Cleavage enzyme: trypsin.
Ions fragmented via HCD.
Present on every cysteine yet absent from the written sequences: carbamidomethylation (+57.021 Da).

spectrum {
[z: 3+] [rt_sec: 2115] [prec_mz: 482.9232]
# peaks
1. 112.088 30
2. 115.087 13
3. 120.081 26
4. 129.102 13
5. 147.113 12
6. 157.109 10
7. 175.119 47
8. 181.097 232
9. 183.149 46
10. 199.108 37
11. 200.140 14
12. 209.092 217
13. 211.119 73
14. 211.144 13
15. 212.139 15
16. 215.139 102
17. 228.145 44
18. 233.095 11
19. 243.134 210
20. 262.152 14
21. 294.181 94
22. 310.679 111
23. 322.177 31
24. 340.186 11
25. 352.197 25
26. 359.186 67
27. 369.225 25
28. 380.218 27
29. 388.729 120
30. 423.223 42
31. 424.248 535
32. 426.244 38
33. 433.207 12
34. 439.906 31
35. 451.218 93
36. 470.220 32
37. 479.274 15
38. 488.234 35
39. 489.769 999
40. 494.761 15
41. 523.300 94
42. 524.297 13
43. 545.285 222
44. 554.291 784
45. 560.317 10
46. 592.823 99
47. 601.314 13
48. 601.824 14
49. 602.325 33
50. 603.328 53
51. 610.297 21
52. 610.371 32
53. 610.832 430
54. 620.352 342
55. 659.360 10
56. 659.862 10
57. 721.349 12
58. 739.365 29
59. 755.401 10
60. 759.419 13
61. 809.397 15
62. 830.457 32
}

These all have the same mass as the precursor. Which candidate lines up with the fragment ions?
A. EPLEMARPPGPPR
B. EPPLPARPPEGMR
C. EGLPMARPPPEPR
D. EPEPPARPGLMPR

(A)

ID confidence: 99%
Interpreted peaks: 112.09: imm R-NH3 | 157.11: y1-H2O | 175.12: y1 | 183.15: PL-CO internal | 199.11: a2 | 209.09: b2-H2O | 211.14: PL internal | 215.14: LE-CO internal | 228.15: AR internal | 243.13: LE internal | 262.15: y5++ | 310.68: y6++ | 322.18: b3-H2O | 340.19: b3 | 352.20: y3-NH3 | 359.19: MAR internal | 369.23: y3 | 380.22: y7-NH3++ | 388.73: y7++ | 424.25: y8++ | 426.24: y4 | 439.91: y12+++ | 451.22: b4-H2O | 489.77: y9++ | 523.30: y5 | 545.29: y10-H2O++ | 554.29: y10++ | 601.82: y11-H2O++ | 602.33: y11-NH3++ | 603.33: y6-NH3 | 610.83: y11++ | 620.35: y6 | 659.36: y12++ | 659.86: y12++ iso1 | 759.42: y7-NH3 | 809.40: b7-H2O | 830.46: y8-NH3